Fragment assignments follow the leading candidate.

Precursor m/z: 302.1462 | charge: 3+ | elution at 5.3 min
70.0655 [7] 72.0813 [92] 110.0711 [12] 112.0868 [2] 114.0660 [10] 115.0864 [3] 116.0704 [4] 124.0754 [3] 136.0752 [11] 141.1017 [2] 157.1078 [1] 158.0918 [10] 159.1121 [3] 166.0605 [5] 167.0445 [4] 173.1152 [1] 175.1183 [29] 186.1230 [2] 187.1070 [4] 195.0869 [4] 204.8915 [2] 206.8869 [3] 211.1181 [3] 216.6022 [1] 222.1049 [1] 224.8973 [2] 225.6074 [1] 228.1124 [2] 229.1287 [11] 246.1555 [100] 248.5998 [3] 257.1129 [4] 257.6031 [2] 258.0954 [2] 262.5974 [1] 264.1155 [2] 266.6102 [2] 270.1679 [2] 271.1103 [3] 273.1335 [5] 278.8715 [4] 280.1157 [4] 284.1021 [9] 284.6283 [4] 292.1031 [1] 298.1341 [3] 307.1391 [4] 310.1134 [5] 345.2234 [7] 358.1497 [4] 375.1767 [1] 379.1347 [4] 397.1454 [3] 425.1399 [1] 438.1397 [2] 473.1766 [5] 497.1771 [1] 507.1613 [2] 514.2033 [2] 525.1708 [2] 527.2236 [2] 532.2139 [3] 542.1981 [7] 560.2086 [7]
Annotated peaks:
- 175.1183: y1 +R
- 246.1555: y2 +A
- 345.2234: y3 +V
- 173.1152: y3++
- 358.1497: b3 +YHG
- 473.1766: b4 +D
- 560.2086: b5 +S
- 157.1078: y1-H2O
- 158.0918: y1-NH3
- 229.1287: y2-NH3
- 542.1981: b5-H2O
- 273.1335: a2
- 532.2139: a5
- 159.1121: int SV-CO
- 187.1070: int SV
- 195.0869: int HG
- 310.1134: int HGD
- 397.1454: int HGDS
- 72.0813: immonium V
- 110.0711: immonium H
- 112.0868: immonium R-NH3
- 136.0752: immonium Y
Possible identities:
* YHGDSVAR - 0.95
Modifications: none
Theoretical neutral mass: 903.4199 Da
Species: Mus musculus
Precursor neutral mass: 903.417 Da
Termini: one end was not made by the enzyme
Order not fixed by the main ion series: Y1-G3

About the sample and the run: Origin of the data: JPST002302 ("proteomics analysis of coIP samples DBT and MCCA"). The sample was sourced from Mus musculus. Sample details: treatment: anti-MCCA antibody pull-down. Proteolysis: trypsin. Fragment spectra were generated by HCD and measured on Q Exactive.